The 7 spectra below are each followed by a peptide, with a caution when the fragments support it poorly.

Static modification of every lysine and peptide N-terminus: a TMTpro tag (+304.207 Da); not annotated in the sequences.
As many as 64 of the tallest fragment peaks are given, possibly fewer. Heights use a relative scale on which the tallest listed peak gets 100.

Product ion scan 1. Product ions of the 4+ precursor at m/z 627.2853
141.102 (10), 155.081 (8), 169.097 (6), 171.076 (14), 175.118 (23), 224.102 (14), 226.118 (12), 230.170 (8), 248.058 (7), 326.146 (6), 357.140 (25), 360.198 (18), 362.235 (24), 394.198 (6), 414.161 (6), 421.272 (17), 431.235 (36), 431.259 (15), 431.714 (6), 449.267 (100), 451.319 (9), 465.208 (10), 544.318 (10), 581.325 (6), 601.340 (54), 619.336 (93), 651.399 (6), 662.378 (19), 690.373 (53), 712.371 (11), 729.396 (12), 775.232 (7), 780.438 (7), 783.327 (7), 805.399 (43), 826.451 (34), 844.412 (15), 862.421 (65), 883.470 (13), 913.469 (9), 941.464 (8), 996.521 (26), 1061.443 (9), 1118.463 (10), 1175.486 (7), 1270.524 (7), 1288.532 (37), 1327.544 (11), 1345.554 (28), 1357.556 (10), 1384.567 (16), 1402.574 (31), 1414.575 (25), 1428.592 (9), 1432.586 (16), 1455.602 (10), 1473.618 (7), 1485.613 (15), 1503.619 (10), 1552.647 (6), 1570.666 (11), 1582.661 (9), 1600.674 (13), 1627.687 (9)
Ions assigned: none
Sequence: none found

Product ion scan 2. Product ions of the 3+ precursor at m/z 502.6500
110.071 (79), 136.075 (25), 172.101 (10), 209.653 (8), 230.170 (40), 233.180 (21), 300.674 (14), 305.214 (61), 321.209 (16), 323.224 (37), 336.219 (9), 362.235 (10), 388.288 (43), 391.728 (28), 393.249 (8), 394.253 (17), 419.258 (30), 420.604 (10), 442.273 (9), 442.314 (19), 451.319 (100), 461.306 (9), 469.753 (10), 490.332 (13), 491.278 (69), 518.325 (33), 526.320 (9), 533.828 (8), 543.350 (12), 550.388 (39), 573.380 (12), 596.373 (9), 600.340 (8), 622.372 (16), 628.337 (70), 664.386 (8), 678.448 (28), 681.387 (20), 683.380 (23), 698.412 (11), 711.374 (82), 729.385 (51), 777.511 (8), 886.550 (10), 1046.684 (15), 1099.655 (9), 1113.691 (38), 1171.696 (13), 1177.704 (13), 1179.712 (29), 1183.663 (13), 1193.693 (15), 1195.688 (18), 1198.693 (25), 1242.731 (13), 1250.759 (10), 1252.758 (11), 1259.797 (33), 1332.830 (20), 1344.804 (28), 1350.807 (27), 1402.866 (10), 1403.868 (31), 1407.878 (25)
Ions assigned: none
Sequence: no peptide assigned

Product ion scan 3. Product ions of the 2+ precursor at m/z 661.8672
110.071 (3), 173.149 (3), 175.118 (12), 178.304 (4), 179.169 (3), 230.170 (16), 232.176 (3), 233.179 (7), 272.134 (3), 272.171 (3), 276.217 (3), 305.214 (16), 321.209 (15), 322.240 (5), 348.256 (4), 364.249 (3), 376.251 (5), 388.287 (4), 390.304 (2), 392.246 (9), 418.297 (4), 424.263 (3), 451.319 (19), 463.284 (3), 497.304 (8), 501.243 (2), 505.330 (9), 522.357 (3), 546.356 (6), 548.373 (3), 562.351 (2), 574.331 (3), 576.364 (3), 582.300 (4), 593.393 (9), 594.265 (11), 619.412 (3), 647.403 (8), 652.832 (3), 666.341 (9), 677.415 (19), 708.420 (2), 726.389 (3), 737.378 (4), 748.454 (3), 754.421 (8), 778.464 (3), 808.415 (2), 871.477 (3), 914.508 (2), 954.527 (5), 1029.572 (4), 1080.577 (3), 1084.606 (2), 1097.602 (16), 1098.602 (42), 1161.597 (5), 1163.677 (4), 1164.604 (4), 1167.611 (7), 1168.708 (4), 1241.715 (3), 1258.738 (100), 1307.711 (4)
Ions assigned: none
Sequence: not identified

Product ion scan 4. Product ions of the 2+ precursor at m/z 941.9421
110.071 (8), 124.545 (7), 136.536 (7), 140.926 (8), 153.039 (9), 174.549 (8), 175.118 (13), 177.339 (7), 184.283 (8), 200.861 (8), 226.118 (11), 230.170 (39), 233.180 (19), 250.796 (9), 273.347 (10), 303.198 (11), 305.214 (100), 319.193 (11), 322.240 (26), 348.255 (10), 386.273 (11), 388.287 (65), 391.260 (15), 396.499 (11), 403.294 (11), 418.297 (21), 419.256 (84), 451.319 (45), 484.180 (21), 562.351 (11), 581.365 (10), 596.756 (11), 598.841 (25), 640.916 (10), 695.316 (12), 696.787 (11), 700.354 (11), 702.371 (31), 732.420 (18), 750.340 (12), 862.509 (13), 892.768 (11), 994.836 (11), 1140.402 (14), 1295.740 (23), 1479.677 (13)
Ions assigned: none
Sequence: no reliable match

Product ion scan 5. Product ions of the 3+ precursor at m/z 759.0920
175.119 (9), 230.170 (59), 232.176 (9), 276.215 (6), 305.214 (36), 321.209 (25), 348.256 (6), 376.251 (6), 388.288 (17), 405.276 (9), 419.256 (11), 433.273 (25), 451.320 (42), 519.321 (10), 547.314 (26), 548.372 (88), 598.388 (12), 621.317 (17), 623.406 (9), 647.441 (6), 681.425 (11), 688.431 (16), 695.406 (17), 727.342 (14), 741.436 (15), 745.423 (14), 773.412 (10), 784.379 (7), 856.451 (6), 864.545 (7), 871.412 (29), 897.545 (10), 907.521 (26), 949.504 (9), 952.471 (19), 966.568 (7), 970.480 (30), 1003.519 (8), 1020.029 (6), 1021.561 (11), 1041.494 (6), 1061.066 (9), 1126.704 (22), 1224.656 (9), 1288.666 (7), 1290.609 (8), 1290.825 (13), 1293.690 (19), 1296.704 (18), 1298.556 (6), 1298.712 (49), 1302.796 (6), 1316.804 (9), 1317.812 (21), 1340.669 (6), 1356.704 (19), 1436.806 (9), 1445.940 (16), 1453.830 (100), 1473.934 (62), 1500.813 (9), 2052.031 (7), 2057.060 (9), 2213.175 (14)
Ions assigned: none
Sequence: none found

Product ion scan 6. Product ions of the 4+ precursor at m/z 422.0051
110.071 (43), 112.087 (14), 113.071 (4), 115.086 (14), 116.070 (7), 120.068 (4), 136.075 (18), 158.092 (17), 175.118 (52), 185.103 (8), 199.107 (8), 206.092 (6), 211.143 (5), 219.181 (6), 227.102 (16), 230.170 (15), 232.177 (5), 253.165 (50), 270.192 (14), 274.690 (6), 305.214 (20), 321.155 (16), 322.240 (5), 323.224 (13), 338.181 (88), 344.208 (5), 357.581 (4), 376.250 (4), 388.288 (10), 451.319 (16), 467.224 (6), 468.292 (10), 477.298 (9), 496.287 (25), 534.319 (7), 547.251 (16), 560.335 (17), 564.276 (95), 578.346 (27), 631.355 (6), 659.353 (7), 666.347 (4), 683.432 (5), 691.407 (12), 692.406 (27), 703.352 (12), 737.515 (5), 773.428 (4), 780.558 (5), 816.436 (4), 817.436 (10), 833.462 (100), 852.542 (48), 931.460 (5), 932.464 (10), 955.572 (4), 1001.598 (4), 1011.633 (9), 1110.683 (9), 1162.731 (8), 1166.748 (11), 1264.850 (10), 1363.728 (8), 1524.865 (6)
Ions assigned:
* 175.12 = y1
* 338.18 = y2
* 467.22 = y3
* 564.28 = y4
* 833.46 = y6
* 737.52 = b1
* 852.54 = b2
* 158.09 = y1-NH3
* 321.16 = y2-NH3
* 547.25 = y4-NH3
* 703.35 = y5-NH3
* 816.44 = y6-NH3
* 931.46 = y7-NH3
* 199.11 = int. PE-CO
* 227.10 = int. PE
* 270.19 = int. IR
* 496.29 = int. IRPE
* 112.09 = Imm-R-NH3
* 136.08 = Imm-Y
* 305.21 = tag ion
Sequence: KDIRPEYR (near certain)
Calculated mass: 1683.9917 Da
Intensity explained: 56%
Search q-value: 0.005

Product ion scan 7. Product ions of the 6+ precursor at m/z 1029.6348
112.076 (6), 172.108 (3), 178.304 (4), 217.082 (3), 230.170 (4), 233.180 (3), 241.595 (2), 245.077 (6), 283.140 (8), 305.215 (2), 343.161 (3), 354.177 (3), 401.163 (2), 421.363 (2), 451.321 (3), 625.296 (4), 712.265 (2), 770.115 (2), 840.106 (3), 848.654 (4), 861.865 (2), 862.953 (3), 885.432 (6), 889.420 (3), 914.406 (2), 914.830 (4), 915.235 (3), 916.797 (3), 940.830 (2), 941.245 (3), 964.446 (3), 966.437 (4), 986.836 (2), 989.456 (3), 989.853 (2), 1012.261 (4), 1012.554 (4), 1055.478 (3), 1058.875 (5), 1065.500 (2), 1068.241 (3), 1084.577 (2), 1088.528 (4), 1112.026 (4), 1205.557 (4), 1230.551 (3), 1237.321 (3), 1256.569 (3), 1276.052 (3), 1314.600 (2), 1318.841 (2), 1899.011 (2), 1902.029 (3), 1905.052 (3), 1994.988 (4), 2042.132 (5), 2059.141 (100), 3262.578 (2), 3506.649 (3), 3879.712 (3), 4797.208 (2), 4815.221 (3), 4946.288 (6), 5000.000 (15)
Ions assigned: none
Sequence: no peptide assigned

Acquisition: Sample source (organism): Mus musculus. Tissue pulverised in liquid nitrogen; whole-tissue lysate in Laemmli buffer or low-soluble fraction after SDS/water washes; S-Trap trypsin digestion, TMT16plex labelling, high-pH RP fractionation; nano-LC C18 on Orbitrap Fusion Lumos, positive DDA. enzyme=trypsin. The instrument in this experiment was Orbitrap Fusion Lumos.